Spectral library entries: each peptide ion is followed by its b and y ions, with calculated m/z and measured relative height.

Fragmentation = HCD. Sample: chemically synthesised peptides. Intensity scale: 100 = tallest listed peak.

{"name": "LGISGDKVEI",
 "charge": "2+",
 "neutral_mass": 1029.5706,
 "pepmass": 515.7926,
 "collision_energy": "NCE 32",
 "data": [[132.102, 27, "y1+"], [171.113, 30, "b2+"], [261.145, 3, "y2+"], [284.197, 13, "b3+"], [360.213, 2, "y3+"], [371.229, 8, "b4+"], [430.740, 3, "y8++"], [450.245, 3, "b9++"], [459.251, 7, "y9++"], [543.277, 3, "b6+"], [603.335, 6, "y5+"], [660.356, 29, "y6+"], [671.372, 7, "b7+"], [747.388, 100, "y7+"], [770.441, 15, "b8+"], [860.472, 10, "y8+"], [899.483, 24, "b9+"], [917.494, 44, "y9+"]]}

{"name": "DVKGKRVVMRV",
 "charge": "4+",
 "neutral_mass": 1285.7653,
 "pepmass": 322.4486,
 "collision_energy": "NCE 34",
 "data": [[118.086, 2, "y1+"], [215.103, 1, "b2+"], [274.187, 13, "y2+"], [315.532, 6, "y8+++"], [342.711, 1, "b6++"], [358.231, 21, "y9+++"], [380.237, 9, "y6++"], [391.253, 6, "y10+++"], [392.245, 1, "b7++"], [405.228, 26, "y3+"], [444.284, 10, "y7++"], [472.795, 100, "y8++"], [504.296, 8, "y4+"], [536.842, 31, "y9++"], [603.365, 4, "y5+"]]}

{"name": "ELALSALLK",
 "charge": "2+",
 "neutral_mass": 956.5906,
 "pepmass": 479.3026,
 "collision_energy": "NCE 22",
 "data": [[147.113, 11, "y1+"], [243.134, 19, "b2+"], [260.197, 9, "y2+"], [314.171, 6, "b3+"], [322.721, 7, "y6++"], [358.239, 23, "y7++"], [373.281, 6, "y3+"], [414.781, 3, "y8++"], [444.318, 17, "y4+"], [531.350, 100, "y5+"], [644.434, 30, "y6+"], [715.471, 44, "y7+"]]}

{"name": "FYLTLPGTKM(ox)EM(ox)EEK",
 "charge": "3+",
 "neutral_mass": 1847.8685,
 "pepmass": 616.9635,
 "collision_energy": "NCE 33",
 "data": [[147.113, 13, "y1+"], [276.155, 9, "y2+"], [311.139, 39, "b2+"], [405.198, 1, "y3+"], [424.223, 2, "b3+"], [525.271, 1, "b4+"], [552.233, 1, "y4+"], [557.741, 3, "y9++"], [606.268, 100, "y10++"], [662.810, 15, "y11++"], [713.334, 10, "y12++"], [769.876, 21, "y13++"], [828.311, 2, "y6+"], [851.407, 2, "y14++"], [851.889, 2, "b14++"], [956.406, 1, "y7+"], [1114.475, 5, "y9+"], [1211.528, 26, "y10+"]]}

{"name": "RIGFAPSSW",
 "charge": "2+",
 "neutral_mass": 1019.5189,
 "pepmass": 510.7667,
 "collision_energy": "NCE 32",
 "data": [[205.097, 57, "y1+"], [292.129, 44, "y2+"], [327.214, 2, "b3+"], [379.161, 2, "y3+"], [474.282, 19, "b4+"], [476.214, 16, "y4+"], [545.319, 100, "b5+"], [547.251, 2, "y5+"], [642.372, 1, "b6+"], [729.404, 45, "b7+"], [816.436, 57, "b8+"]]}

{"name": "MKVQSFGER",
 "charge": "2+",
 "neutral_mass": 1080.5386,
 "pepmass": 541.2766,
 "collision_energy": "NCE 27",
 "data": [[175.119, 5, "y1+"], [260.143, 30, "b2+"], [359.211, 22, "b3+"], [361.183, 5, "y3+"], [411.709, 2, "y7++"], [475.756, 31, "y8++"], [487.270, 3, "b4+"], [508.251, 7, "y4+"], [574.302, 1, "b5+"], [595.283, 26, "y5+"], [723.342, 52, "y6+"], [822.410, 100, "y7+"], [907.434, 1, "b8+"], [950.505, 7, "y8+"]]}